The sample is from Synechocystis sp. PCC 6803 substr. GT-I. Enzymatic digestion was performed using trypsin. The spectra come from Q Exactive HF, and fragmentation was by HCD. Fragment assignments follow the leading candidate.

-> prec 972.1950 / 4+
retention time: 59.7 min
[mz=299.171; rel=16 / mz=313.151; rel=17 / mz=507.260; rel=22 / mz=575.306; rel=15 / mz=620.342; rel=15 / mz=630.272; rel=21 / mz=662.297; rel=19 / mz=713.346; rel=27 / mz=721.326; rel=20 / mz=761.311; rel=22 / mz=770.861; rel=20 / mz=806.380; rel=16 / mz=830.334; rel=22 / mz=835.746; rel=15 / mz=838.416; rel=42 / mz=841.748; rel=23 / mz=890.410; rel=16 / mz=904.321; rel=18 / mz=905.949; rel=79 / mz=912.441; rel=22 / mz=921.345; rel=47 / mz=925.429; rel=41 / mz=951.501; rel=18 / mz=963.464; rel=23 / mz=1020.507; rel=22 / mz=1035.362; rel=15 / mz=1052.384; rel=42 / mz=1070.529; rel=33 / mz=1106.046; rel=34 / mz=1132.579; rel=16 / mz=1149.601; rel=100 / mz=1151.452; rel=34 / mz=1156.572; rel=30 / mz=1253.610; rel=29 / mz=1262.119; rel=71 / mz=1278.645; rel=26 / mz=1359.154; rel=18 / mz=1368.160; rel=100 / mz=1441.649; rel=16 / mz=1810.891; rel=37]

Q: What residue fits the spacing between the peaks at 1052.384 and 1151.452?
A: The observed gap, 99.068, agrees with the residue mass of valine (V), 99.068.

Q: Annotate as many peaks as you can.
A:
m/z 299.171: b3
m/z 313.151: int PNT
m/z 507.260: y4
m/z 575.306: y10 2+
m/z 620.342: y5
m/z 630.272: b6
m/z 662.297: int PFC(cam)KE
m/z 761.311: b7
m/z 838.416: y7
m/z 841.748: y22 3+
m/z 904.321: b8-NH3
m/z 905.949: y15 2+
m/z 912.441: y24 3+
m/z 921.345: b8
m/z 951.501: y8
m/z 963.464: y16 2+
m/z 1035.362: b9-NH3
m/z 1052.384: b9
m/z 1070.529: y18 2+
m/z 1106.046: y19 2+
m/z 1132.579: y10-NH3
m/z 1149.601: y10
m/z 1151.452: b10
m/z 1156.572: y20 2+
m/z 1253.610: y22-NH3 2+
m/z 1262.119: y22 2+
m/z 1278.645: y11
m/z 1359.154: y24-H2O 2+
m/z 1368.160: y24 2+
m/z 1810.891: y15

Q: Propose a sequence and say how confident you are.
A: AINESDMC(cam)MVPDPNTATIDPFC(cam)KEPTLSMIC(cam)SIK
Estimated probability: 0.99

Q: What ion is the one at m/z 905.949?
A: The peak at m/z 905.949 belongs to y15 2+, i.e. the last 15 residues (PFCKEPTLSMICSIK), charge 2+.

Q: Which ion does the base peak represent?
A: Ion y10 is the peak at m/z 1149.601: the last 10 residues (PTLSMICSIK), charge 1+.

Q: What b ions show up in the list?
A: b3, b6, b7, b8, b9 and b10.

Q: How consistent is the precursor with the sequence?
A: The computed m/z is 972.1941; the error is therefore +0.9 ppm.